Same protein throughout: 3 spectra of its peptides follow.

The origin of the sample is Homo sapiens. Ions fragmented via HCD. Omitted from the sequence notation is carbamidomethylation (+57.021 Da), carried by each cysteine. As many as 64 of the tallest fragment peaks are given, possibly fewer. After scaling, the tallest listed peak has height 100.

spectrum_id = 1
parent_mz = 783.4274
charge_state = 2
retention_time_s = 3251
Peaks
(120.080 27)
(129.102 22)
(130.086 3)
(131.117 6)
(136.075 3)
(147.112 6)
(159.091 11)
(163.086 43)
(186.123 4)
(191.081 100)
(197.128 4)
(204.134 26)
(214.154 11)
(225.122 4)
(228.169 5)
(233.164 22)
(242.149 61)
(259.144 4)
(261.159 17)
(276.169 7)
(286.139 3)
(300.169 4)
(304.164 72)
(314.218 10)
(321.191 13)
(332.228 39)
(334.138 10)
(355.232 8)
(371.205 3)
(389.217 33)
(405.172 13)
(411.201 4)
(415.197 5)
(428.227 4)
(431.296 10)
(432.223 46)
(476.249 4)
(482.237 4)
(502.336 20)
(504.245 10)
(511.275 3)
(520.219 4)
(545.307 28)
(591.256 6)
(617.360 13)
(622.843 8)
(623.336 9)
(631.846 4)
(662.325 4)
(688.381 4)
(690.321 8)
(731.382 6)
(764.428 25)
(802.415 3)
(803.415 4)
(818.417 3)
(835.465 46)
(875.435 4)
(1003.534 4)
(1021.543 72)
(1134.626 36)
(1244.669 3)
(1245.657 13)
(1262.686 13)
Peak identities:
mz,ion
120.080,Imm-F
129.102,y1-H2O
130.086,y1-NH3
147.112,y1
159.091,Imm-W
163.086,a1
186.123,y2-H2O
191.081,b1
204.134,y2
214.154,int(IQ-CO)
228.169,int(VK)
242.149,int(IQ)
276.169,a2
286.139,int(DAV)
300.169,int(LW)
304.164,b2
314.218,y3-H2O
332.228,y3
334.138,int(AFD)
355.232,int(IQL)
371.205,int(LWA)
405.172,int(AFDA)
415.197,b3-NH3
428.227,int(QLW)
431.296,y4
432.223,b3
502.336,y5
511.275,y9++
520.219,int(WAFD)
545.307,b4
617.360,y6
622.843,y11-H2O++
623.336,y11-NH3++
631.846,y11++
688.381,y12++
731.382,b5
764.428,y7
802.415,b6
835.465,y8
1003.534,y9-H2O
1021.543,y9
1134.626,y10
1244.669,y11-H2O
1245.657,y11-NH3
1262.686,y11
Ranking:
1) [Carbamyl]-FIQLWAFDAVKGK (0.99)

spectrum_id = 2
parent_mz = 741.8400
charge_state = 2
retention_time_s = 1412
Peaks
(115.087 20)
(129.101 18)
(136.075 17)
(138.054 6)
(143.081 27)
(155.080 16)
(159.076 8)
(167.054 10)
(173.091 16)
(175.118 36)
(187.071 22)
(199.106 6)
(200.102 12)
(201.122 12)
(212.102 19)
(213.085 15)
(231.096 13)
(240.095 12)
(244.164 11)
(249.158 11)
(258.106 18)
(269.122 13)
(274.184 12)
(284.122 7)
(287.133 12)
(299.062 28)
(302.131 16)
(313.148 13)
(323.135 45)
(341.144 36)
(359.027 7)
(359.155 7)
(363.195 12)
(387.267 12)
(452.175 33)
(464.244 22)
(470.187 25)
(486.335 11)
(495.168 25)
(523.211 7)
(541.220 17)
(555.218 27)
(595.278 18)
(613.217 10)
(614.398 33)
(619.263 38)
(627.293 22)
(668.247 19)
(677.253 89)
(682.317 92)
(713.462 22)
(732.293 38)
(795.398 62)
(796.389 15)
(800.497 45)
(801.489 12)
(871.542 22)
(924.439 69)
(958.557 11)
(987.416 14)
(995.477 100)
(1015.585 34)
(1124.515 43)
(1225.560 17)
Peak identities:
mz,ion
155.080,int(AT-H2O)
159.076,a2
173.091,int(AT)
175.118,y1
187.071,b2
201.122,int(IS)
213.085,int(TE-H2O)
231.096,int(TE)
240.095,b3-H2O
258.106,b3
284.122,int(ATE-H2O)
302.131,int(ATE)
341.144,b4-H2O
359.155,b4
363.195,y3
464.244,y4
470.187,b5-H2O
541.220,b6-H2O
595.278,y5
682.317,y6
795.398,y7
924.439,y8
995.477,y9
1124.515,y10
1225.560,y11
Ranking:
1) EGATEAEISMTSTR (0.99)

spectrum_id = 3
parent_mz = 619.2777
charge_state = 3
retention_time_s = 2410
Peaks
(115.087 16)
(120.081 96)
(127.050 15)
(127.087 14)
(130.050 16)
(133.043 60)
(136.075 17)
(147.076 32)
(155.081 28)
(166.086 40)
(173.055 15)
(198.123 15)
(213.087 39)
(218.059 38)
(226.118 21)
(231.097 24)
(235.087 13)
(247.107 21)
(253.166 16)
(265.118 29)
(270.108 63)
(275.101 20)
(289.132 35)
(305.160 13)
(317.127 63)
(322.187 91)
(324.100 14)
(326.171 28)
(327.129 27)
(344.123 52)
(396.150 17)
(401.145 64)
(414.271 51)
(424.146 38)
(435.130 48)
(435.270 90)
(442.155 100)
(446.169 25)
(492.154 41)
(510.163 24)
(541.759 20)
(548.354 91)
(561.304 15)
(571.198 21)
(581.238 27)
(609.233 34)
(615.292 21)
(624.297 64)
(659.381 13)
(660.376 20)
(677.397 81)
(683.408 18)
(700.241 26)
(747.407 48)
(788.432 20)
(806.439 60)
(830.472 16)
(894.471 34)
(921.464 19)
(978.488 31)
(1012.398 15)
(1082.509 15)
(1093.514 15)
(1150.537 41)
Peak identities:
mz,ion
120.081,Imm-F
127.087,int(PG-CO)
133.043,Imm-C(cam)
136.075,Imm-Y
155.081,int(PG)
166.086,y1
173.055,int(GD)
218.059,int(CG)
265.118,a2
270.108,int(PGD)
275.101,b2-H2O
305.160,y2-NH3
317.127,int(CGV)
322.187,y2
324.100,int(YC)
327.129,int(PGDG)
435.130,b3-H2O
435.270,y3
442.155,int(PGDGD)
492.154,b4-H2O
510.163,b4
548.354,y4
571.198,int(PGDGDE)
581.238,a5
609.233,b5
615.292,y11-H2O++
624.297,y11++
659.381,y5-H2O
660.376,y5-NH3
677.397,y5
788.432,y6-H2O
806.439,y6
921.464,y7
978.488,y8
1093.514,y9
1150.537,y10
Ranking:
1) EYCGVPGDGDEELLRF (0.99)

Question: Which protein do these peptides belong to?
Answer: Protein AMBP (AMBP, P02760).

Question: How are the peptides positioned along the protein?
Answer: EGATEAEISMTSTR (72-85), FIQLWAFDAVKGK (299-311), EYCGVPGDGDEELLRF (335-350).

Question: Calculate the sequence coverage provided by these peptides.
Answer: 43 of 352 residues; coverage 12%.